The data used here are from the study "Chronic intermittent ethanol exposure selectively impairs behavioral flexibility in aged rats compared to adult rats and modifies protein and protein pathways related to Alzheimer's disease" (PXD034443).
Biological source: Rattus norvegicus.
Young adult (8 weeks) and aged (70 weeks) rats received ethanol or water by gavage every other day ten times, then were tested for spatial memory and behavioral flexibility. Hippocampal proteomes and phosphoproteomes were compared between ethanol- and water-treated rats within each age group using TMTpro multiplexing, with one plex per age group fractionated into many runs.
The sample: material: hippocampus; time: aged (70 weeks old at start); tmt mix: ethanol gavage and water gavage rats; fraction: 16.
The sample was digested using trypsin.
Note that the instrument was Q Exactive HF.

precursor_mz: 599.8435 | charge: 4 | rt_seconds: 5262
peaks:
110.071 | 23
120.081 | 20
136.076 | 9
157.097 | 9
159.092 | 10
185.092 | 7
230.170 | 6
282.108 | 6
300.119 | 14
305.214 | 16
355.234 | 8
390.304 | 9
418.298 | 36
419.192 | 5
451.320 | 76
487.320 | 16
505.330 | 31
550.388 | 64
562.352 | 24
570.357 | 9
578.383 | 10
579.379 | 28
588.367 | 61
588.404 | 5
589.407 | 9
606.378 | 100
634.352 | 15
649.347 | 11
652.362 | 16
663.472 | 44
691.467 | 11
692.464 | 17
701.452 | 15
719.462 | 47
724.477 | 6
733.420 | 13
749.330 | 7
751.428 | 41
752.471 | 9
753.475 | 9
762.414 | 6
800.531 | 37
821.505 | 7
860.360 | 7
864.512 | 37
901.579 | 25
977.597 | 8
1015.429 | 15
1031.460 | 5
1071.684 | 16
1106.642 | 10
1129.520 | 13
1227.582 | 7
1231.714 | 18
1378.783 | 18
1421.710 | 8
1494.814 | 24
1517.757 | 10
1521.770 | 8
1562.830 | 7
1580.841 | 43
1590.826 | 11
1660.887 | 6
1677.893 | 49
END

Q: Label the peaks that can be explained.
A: 110.07 imm. H, 120.08 imm. F, 157.10 internal PS-CO, 185.09 internal PS, 282.11 internal PSD-H2O, 300.12 internal PSD, 305.21 tag ion, 390.30 a1, 418.30 b1, 451.32 y1, 487.32 b2-H2O, 505.33 b2, 550.39 y2, 578.38 a3, 588.37 b3-H2O, 606.38 b3, 663.47 y3, 691.47 a4, 701.45 b4-H2O, 719.46 b4, 800.53 y4, 901.58 y5, 1071.68 y7, 1231.71 y8, 1378.78 y9, 1562.83 y11-H2O, 1580.84 y11, 1677.89 y12

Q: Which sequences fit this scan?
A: [TMTpro]-LSTLPSDFC[Carbamidomethyl]GLTHLVK[TMTpro]
Match probability: 0.99

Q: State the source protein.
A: Leucine-rich repeat-containing protein 59 (Lrrc59, Q5RJR8), residues 51 to 66.

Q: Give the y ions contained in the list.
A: y1, y2, y3, y4, y5, y7, y8, y9, y11 and y12.

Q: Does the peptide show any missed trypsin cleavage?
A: Zero missed sites.

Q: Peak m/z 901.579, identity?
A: m/z 901.579 is due to y5, that is, the last 5 residues (THLVK), charge 1+.